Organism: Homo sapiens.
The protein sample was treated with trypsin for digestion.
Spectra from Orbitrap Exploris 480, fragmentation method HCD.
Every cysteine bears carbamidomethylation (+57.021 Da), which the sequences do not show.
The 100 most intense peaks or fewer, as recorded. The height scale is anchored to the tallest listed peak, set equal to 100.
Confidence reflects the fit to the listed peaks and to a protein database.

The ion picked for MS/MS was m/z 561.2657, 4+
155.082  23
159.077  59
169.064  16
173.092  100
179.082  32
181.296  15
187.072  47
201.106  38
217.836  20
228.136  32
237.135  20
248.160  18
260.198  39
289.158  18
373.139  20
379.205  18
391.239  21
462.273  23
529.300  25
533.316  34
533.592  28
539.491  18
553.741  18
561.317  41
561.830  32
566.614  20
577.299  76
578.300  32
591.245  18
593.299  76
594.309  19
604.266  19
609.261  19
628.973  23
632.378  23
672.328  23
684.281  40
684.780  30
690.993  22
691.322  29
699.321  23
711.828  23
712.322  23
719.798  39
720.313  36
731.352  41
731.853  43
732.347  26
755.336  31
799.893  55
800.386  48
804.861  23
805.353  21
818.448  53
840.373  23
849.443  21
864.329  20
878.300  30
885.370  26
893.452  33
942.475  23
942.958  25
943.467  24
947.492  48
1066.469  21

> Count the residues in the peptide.
It has 21 residues.

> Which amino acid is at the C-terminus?
Lysine (K).

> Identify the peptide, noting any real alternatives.
- ATGEADVHFETHEDAVAAMLK 99%

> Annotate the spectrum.
173.092 is b2+, 593.299 is y11++, 799.893 is y14++, 818.448 is y8+, 947.492 is y9+, 731.853 is y13++ iso1, 731.352 is y13++, 260.198 is y2+, 533.316 is y5+, 533.592 is y14+++, 632.378 is y6+, 462.273 is y4+, 699.321 is b20+++, 155.082 is b2-H2O+, 391.239 is y3+, 373.139 is internal GEAD, 566.614 is y15+++

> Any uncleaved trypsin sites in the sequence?
Count: 0.

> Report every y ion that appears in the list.
y2, y3, y4, y5, y6, y8, y9, y11, y13, y14 and y15.

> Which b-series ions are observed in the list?
b2 and b20.

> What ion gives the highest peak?
m/z 173.092: b2+, the first 2 residues (AT), charge 1+.